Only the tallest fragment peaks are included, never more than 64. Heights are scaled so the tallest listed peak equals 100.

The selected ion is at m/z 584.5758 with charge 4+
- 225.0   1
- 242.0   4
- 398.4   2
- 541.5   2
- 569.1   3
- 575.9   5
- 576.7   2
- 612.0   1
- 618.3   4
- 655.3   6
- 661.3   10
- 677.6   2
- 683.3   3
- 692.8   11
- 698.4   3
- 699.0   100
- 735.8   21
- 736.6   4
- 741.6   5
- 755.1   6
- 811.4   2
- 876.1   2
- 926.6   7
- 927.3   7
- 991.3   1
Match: LQLETEIE[+14.0157]ALKEELLFM[+15.9949]KK - 0.45; alternatively LQLETEIEALKEE[+14.0157]LLFM[+15.9949]KK - 0.15; alternatively LQLETEIEALKE[+14.0157]ELLFM[+15.9949]KK - 0.15; alternatively other - 0.25
Same sequence; the site is what is uncertain.
Neutral mass: 2334.274 Da
Explained peaks for the first candidate:
y6^2+ 398.4
y11^2+ 683.3
y12^2+ 755.1
y13^2+ 811.4
y13^3+ 541.5
y15^2+ 926.6
y15^3+ 618.3
y16^3+ 661.3
y17^3+ 699.0
y18^3+ 741.6
b2 242.0
y17-H2O^3+ 692.8
y18-H2O^3+ or y18-NH3^3+ 735.8

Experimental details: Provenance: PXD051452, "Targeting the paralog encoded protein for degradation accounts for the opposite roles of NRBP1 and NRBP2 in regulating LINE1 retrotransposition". Organism of origin: Homo sapiens. Experimental condition: strain: MCF-7; material: cells; extract: immunoprecipitate, in-gel trypsin digest. Cleavage enzyme: trypsin. Low-resolution MS/MS; allow 0.5 m/z on fragment masses.